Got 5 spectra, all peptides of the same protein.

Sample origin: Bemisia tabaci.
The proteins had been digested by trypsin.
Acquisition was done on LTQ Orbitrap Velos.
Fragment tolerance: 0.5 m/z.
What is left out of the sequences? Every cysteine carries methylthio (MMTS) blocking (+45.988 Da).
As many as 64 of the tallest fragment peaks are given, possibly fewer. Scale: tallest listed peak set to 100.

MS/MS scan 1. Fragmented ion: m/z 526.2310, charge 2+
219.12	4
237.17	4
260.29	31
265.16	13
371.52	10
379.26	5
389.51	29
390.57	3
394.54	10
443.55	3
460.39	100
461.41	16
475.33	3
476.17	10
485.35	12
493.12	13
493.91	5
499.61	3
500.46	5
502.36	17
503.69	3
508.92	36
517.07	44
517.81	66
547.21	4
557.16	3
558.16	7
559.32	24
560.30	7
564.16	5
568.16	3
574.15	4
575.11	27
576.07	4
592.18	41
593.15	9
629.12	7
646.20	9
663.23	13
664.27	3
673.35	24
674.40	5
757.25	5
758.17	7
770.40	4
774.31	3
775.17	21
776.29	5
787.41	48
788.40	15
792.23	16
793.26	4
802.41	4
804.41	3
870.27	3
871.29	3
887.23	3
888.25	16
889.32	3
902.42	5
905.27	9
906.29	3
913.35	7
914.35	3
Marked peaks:
ion	m/z
y2+	260.29
y4+	460.39
y5+	559.32
y6+	673.35
y7+	787.41
y7++	394.54
y8+	902.42
b2+	265.16
b4+	493.12
b5+	592.18
b6+	663.23
b7+	792.23
b8+	905.27
y7-NH3+	770.40
b4-NH3+	476.17
b5-H2O+	574.15
b5-NH3+	575.11
b6-NH3+	646.20
b7-H2O+	774.31
b7-NH3+	775.17
b8-NH3+	888.25
a5+	564.16
precursor-H2O++	517.07
y4+ iso1	461.41
y5+ iso1	560.30
b5-NH3+ iso1	576.07
b5+ iso1	593.15
b6+ iso1	664.27
y6+ iso1	674.40
b7-NH3+ iso1	776.29
y7+ iso1	788.40
b7+ iso1	793.26
b8-NH3+ iso1	889.32
b8+ iso1	906.29
Best hit: CDNNVAELK (high)

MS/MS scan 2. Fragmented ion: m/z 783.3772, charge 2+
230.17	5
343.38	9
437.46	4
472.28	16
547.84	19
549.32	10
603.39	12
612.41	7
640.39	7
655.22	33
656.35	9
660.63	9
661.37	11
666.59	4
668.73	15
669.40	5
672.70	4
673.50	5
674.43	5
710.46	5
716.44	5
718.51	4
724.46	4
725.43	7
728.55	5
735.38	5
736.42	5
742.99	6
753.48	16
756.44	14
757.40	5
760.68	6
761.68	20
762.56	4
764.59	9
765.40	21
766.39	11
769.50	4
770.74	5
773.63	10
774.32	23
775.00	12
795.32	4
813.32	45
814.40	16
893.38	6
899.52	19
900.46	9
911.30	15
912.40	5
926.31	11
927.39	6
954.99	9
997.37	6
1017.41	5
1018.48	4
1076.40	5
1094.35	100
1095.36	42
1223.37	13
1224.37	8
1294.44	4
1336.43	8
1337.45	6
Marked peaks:
ion	m/z
y5+	655.22
y6+	756.44
y7+	813.32
y8+	926.31
y9+	997.37
y10+	1094.35
y10++	547.84
y11+	1223.37
y12+	1336.43
y12++	668.73
b2+	230.17
b3+	343.38
b4+	472.28
b6+	640.39
b7+	753.48
b9+	911.30
b12+	1294.44
y7-H2O+	795.32
y10-H2O+	1076.40
y11-H2O++	603.39
b7-H2O+	735.38
b7-NH3+	736.42
b9-H2O+	893.38
a7+	725.43
precursor-H2O++	774.32
y5+ iso1	656.35
y6+ iso1	757.40
y7+ iso1	814.40
b9+ iso1	912.40
y8+ iso1	927.39
y10+ iso1	1095.36
y11+ iso1	1224.37
y12+ iso1	1337.45
Best hit: TQIEPAIGTPHCPR (fairly high)

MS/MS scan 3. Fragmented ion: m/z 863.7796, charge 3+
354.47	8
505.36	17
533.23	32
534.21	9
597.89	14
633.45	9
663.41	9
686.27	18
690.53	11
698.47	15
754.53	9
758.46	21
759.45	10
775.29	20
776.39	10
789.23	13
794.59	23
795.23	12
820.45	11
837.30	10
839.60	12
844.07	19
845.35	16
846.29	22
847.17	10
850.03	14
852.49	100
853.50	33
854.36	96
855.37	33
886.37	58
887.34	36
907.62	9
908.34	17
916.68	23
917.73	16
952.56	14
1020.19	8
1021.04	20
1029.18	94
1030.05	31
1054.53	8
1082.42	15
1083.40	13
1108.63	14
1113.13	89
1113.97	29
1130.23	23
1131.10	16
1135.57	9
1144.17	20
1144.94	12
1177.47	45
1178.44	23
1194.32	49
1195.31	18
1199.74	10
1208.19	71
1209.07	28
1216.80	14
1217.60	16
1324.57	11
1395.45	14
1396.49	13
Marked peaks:
ion	m/z
y6+	686.27
y8+	854.36
y11++	597.89
y12++	633.45
y13++	690.53
y14++	754.53
y16++	852.49
y19++	1029.18
y21++	1113.13
b5+	533.23
b7+	758.46
b8+	886.37
b10+	1082.42
b12+	1324.57
b13++	698.47
b18++	952.56
b21++	1108.63
b22++	1144.17
b23++	1208.19
y8-NH3+	837.30
a10+	1054.53
y17++ or b17++	916.68
b5+ iso1	534.21
b7+ iso1	759.45
y8+ iso1	855.37
b8+ iso1	887.34
b10+ iso1	1083.40
Best hit: [Gln->pyro-Glu]-QPRPAPQQPVQNAPSRPAPSQAQR (fairly high)

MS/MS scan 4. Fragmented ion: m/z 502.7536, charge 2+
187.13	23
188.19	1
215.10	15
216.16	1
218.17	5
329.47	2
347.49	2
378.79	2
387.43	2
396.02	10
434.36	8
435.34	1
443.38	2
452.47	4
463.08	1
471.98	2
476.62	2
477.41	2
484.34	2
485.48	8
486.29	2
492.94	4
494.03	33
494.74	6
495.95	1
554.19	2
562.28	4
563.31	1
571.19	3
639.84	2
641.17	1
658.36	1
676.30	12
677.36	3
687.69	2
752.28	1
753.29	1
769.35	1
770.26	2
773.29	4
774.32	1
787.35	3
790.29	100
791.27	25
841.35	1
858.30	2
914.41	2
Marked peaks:
ion	m/z
y2+	218.17
y4+	434.36
y5+	562.28
y6+	676.30
y7+	790.29
y7++	396.02
y8++	452.47
b2+	215.10
b5+	571.19
b7+	787.35
y7-NH3+	773.29
b5-NH3+	554.19
b7-NH3+	770.26
a2+	187.13
precursor-H2O++	494.03
y4+ iso1	435.34
y5+ iso1	563.31
y6+ iso1	677.36
y7-NH3+ iso1	774.32
y7+ iso1	791.27
Best hit: TLNNQSEAK (high)

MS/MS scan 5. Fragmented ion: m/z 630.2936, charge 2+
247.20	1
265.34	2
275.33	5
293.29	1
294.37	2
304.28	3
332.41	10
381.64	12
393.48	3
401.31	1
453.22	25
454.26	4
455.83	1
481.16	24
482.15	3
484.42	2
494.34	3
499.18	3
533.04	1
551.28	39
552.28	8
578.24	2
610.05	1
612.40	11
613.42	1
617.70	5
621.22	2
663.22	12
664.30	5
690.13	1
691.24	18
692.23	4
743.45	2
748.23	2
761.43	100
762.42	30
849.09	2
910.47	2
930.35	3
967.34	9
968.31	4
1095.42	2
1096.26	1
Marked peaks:
ion	m/z
y2+	294.37
y4+	494.34
y5+	551.28
y7+	761.43
y7++	381.64
y9+	967.34
b4+	499.18
b4-H2O+	481.16
b6-H2O+	691.24
a2+	265.34
precursor-H2O++	621.22
b4-H2O+ iso1	482.15
y5+ iso1	552.28
b6-H2O+ iso1	692.23
y7+ iso1	762.42
y9+ iso1	968.31
Best hit: EYGCPIGTVFK (high)

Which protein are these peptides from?
Chitin-binding type-2 domain-containing protein (BEMITA_LOCUS8947, A0A9P0AEP4).

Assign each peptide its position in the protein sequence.
CDNNVAELK (47-55), TQIEPAIGTPHCPR (87-100), EYGCPIGTVFK (195-205), TLNNQSEAK (263-271), QPRPAPQQPVQNAPSRPAPSQAQR (279-302).

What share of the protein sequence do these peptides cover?
Residues covered: 67; residues in the protein: 320; coverage: 21%.